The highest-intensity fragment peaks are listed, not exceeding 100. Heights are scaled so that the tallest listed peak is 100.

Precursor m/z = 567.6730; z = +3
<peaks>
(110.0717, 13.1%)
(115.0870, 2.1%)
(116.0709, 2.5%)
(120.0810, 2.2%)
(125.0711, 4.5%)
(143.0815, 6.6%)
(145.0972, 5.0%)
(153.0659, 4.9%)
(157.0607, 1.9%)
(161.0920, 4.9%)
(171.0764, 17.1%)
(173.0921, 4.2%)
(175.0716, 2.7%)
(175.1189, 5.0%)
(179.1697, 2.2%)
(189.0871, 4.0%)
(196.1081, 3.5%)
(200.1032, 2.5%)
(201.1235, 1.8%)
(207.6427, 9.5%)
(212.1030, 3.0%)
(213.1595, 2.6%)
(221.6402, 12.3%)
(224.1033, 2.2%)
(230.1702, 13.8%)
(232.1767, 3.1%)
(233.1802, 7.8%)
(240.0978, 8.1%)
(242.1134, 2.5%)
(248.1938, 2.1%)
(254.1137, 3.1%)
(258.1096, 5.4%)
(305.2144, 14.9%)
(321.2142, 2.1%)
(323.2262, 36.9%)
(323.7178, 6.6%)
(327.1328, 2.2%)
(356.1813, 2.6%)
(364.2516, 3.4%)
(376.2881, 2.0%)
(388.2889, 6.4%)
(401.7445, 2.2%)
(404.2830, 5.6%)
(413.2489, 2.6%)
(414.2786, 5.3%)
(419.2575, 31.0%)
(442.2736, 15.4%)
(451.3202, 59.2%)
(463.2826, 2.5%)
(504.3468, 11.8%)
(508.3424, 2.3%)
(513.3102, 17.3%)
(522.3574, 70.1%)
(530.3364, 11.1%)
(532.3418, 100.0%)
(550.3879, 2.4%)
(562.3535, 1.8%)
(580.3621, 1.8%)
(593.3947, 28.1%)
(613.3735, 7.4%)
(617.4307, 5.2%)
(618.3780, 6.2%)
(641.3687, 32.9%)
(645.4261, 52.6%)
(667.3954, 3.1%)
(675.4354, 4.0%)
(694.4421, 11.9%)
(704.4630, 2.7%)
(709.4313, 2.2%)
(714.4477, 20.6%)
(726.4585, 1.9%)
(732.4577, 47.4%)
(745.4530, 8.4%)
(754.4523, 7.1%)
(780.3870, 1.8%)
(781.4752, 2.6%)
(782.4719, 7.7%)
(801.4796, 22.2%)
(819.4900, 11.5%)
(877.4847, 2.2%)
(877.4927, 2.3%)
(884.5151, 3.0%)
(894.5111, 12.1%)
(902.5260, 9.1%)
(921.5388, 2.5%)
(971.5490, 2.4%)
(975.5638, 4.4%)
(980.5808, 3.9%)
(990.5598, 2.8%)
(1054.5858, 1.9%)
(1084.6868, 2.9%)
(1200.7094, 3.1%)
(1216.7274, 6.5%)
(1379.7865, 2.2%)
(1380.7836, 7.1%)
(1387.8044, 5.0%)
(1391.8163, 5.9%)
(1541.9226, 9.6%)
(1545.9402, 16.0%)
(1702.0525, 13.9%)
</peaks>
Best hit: [+304.2071]-NLLSSTSTAAK[+304.2071]
P(correct): 99%
Mods: a TMTpro tag on the N-terminus and a TMTpro tag on K11 | Formula: C61[13C]14H131N15[15N]4O24 | Theoretical neutral mass: 1699.9965 Da | Error: +0.4 ppm | Matched intensity: 56% | Bonds covered: 10 of 10 | Neutral mass: 1699.997 Da | Residues the ladder does not order: none
Marked peaks:
451.32 y1
522.36 y2
593.39 y3
694.44 y4
781.48 y5
419.26 b1
532.34 b2
645.43 b3
732.46 b4
819.49 b5
714.45 b4-H2O
801.48 b5-H2O
902.53 b6-H2O
504.35 a2
617.43 a3
704.46 a4
115.09 internal AA-CO
143.08 internal AA
145.10 internal TA-CO
157.06 internal SS-H2O
161.09 internal ST-CO
171.08 internal ST-H2O
173.09 internal TA
175.07 internal SS
189.09 internal ST
201.12 internal LS
305.21 tag ion

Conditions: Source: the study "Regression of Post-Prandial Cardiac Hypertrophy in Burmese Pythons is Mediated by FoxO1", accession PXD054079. Sample source (organism): Python bivittatus. Sample details: material: heart ventricle tissue; mixed: pooled feeding timepoints (TMT multiplex). Peptides were produced with trypsin as the protease. These spectra were measured on Q Exactive HF-X. Peaks come from MaxQuant's processed lists, in which most multiply charged fragments are given as 1+.